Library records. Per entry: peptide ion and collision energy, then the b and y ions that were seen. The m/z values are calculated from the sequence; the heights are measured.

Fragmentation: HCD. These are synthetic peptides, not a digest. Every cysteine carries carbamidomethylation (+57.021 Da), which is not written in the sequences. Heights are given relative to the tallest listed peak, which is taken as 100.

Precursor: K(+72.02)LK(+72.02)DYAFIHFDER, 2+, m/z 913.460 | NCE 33
175.119 , 33 = y1
304.162 , 100 = y2
314.207 , 33 = b2
419.188 , 14 = y3
514.324 , 42 = b3
566.257 , 25 = y4
599.288 , 4 = y9^2
629.350 , 19 = b4
703.316 , 77 = y5
756.859 , 7 = y11^2
792.414 , 5 = b5
813.402 , 6 = y12^2
816.400 , 38 = y6
863.451 , 7 = b6
963.468 , 51 = y7
1010.519 , 3 = b7
1034.505 , 58 = y8
1123.603 , 2 = b8
1197.569 , 70 = y9
1260.662 , 10 = b9
1312.596 , 81 = y10
1407.731 , 2 = b10
1512.712 , 74 = y11
1522.758 , 7 = b11
1625.796 , 14 = y12

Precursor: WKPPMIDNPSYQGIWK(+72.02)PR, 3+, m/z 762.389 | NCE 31
158.094 , 6 = b2^2
175.119 , 22 = y1
255.147 , 7 = b4^2
272.172 , 45 = y2
315.182 , 27 = b2
329.687 , 9 = y4^2
386.229 , 2 = y5^2
412.234 , 3 = b3
472.288 , 51 = y3
478.769 , 2 = y7^2
491.744 , 5 = b8^2
583.787 , 2 = b10^2
652.343 , 6 = y10^2
658.367 , 82 = y4
709.365 , 2 = y11^2
729.348 , 1 = b12^2
753.412 , 2 = b6
771.451 , 17 = y5
823.420 , 1 = y13^2
828.473 , 100 = y6
868.439 , 4 = b7
937.467 , 2 = y15^2
956.531 , 68 = y7
982.482 , 20 = b8
985.993 , 42 = y16^2
1119.595 , 33 = y8
1166.566 , 11 = b10
1206.627 , 8 = y9
1303.679 , 5 = y10
1329.630 , 6 = b11
1457.688 , 1 = b12
1514.710 , 2 = b13
1532.749 , 1 = y12
1627.794 , 1 = b14
1645.833 , 1 = y13

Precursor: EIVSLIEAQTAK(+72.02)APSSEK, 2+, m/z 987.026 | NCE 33
147.113 , 39 = y1
243.134 , 34 = b2
342.202 , 9 = b3
429.234 , 18 = b4
542.318 , 12 = b5
547.272 , 100 = y5
618.309 , 73 = y6
655.403 , 50 = b6
784.445 , 11 = b7
818.425 , 26 = y7
889.463 , 11 = y8
990.510 , 25 = y9
1118.569 , 14 = y10
1189.606 , 15 = y11
1318.649 , 32 = y12
1431.733 , 31 = y13

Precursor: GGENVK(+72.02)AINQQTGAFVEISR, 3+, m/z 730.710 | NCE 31
115.050 , 15 = b2
175.119 , 100 = y1
262.151 , 50 = y2
358.136 , 17 = b4
375.235 , 31 = y3
457.204 , 51 = b5
504.278 , 73 = y4
542.275 , 3 = b10^2
554.293 , 8 = y10^2
603.346 , 42 = y5
728.357 , 29 = b7
750.414 , 72 = y6
794.392 , 3 = b15^2
821.452 , 27 = y7
841.441 , 3 = b8
867.463 , 2 = y15^2
878.473 , 68 = y8
908.447 , 7 = b17^2
979.521 , 47 = y9
1083.543 , 7 = b10
1107.579 , 8 = y10
1211.601 , 1 = b11
1349.681 , 5 = y12

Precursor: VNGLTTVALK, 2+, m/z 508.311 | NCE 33
147.113 , 23 = y1
214.119 , 38 = b2
260.197 , 18 = y2
271.140 , 27 = b3
331.234 , 32 = y3
430.302 , 13 = y4
531.350 , 25 = y5
632.398 , 100 = y6
745.482 , 18 = y7
802.503 , 85 = y8
916.546 , 49 = y9

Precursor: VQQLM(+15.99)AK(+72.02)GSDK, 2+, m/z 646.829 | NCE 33
147.113 , 15 = y1
228.134 , 100 = b2
262.140 , 10 = y2
349.172 , 11 = y3
356.193 , 33 = b3
406.193 , 58 = y4
412.695 , 3 = y7^2
469.237 , 4 = y8^2
469.277 , 7 = b4
533.266 , 4 = y9^2
606.309 , 43 = y5
616.312 , 2 = b5
677.346 , 60 = y6
824.382 , 55 = y7
937.466 , 49 = y8
1065.525 , 68 = y9
1193.583 , 2 = y10

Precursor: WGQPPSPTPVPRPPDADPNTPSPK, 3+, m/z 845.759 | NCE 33
147.113 , 17 = y1
244.108 , 19 = b2
244.166 , 43 = y2
331.198 , 4 = y3
372.167 , 25 = b3
428.250 , 30 = y4
469.219 , 5 = b4
529.298 , 7 = y5
618.299 , 7 = y12^2
653.304 , 5 = b6
696.349 , 2 = y13^2
740.394 , 100 = y7
744.876 , 20 = y14^2
750.357 , 3 = b7
794.410 , 3 = y15^2
842.936 , 47 = y16^2
855.421 , 5 = y8
893.460 , 8 = y17^2
926.458 , 11 = y9
941.987 , 46 = y18^2
946.968 , 3 = b18^2
985.503 , 25 = y19^2
1034.029 , 51 = y20^2
1047.526 , 4 = b10
1082.555 , 86 = y21^2
1138.537 , 4 = y11
1144.579 , 10 = b11
1175.095 , 3 = y23^2
1235.590 , 6 = y12
1488.744 , 4 = y14
1684.865 , 3 = y16

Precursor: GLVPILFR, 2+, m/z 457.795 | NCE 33
171.113 , 27 = b2
175.119 , 11 = y1
270.181 , 4 = b3
322.187 , 5 = y2
323.208 , 23 = y5^2
435.271 , 29 = y3
548.355 , 18 = y4
645.408 , 100 = y5
744.477 , 6 = y6

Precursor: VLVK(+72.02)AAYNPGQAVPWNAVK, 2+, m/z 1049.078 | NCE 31
147.113 , 20 = y1
213.160 , 21 = b2
246.181 , 3 = y2
312.228 , 6 = b3
317.218 , 6 = y3
431.261 , 7 = y4
512.344 , 10 = b4
535.293 , 1 = y10^2
543.303 , 4 = b10^2
583.381 , 12 = b5
607.332 , 2 = b11^2
654.419 , 18 = b6
714.393 , 100 = y6
793.410 , 3 = y15^2
813.462 , 3 = y7
817.482 , 8 = b7
884.499 , 2 = y8
893.468 , 3 = y16^2
931.525 , 7 = b8
1012.557 , 8 = y9
1028.578 , 3 = b9
1069.579 , 1 = y10
1166.632 , 20 = y11
1280.675 , 14 = y12
1284.695 , 1 = b12
1443.738 , 2 = y13
1514.775 , 2 = y14
1585.812 , 1 = y15